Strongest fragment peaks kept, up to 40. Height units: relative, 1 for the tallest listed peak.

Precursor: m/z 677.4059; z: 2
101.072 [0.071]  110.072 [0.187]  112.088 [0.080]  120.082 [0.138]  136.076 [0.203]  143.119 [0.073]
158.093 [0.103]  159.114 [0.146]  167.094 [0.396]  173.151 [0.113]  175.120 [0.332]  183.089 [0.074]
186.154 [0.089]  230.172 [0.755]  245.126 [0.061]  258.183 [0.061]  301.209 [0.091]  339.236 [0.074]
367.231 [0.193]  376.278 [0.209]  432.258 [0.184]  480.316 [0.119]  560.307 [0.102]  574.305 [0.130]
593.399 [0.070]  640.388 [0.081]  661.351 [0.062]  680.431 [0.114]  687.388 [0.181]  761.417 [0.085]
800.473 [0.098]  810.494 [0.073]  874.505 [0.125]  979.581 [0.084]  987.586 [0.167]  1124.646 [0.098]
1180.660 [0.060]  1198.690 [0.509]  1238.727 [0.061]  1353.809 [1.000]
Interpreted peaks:
- 175.120: y_1 +R
- 432.258: y_4 +GLS
- 761.417: y_7 +SIE
- 874.505: y_8 +L
- 987.586: y_9 +L
- 367.231: b_1 +(tmt)-H
- 480.316: b_2 +L
- 593.399: b_3 +L
- 680.431: b_4 +S
- 979.581: b_7 +IEG
- 158.093: y_1-NH3
- 245.126: y_2-NH3
- 339.236: a_1
- 1353.809: prec
- 110.072: imm(H)
- 112.088: imm(R-NH3)
- 230.172: intact tag
Proposed peptides:
#1 (tmt)-HLLSIEGLSR (confidence 99%)
Modified residues: a TMT 6/10/11-plex tag on the N-terminus
Formula: C57[13C]4H105N16[15N]O17
Mass error: -0.5 ppm
Share of listed intensity explained: 54%
Cleavages seen: 7 of 9
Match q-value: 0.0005
Protein match: Aspartate carbamoyltransferase catalytic subunit (pyrB, Q0K7N2)

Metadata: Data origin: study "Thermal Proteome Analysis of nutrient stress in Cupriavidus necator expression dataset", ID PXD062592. Sample from Cupriavidus necator H16. The sample: strain: H16; material: cells. The digestion used trypsin. The measurements were made on Q Exactive. These are deconvoluted peaks, so an ion of higher charge, the precursor included, can appear at its 1+ m/z.